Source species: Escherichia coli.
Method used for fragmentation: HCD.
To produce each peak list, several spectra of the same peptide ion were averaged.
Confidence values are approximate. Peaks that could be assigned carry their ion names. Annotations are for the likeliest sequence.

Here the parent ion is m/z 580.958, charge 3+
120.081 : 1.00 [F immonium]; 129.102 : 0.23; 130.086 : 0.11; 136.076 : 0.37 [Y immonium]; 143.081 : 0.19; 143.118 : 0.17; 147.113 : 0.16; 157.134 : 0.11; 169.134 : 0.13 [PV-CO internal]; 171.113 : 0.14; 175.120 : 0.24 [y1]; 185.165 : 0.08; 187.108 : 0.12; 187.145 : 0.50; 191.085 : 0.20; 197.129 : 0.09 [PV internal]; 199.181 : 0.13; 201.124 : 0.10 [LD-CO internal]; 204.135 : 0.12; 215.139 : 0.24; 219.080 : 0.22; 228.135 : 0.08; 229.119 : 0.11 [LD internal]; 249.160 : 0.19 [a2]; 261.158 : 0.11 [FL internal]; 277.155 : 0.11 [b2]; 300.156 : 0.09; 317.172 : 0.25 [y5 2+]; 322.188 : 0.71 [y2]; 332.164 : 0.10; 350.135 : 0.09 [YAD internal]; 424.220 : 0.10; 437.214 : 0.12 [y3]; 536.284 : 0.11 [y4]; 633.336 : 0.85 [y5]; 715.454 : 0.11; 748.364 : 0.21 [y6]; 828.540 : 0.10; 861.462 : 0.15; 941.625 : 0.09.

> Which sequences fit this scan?
IYADVNGFLDPVDFR
Confidence: 99%
Could also be: none

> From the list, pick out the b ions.
b2.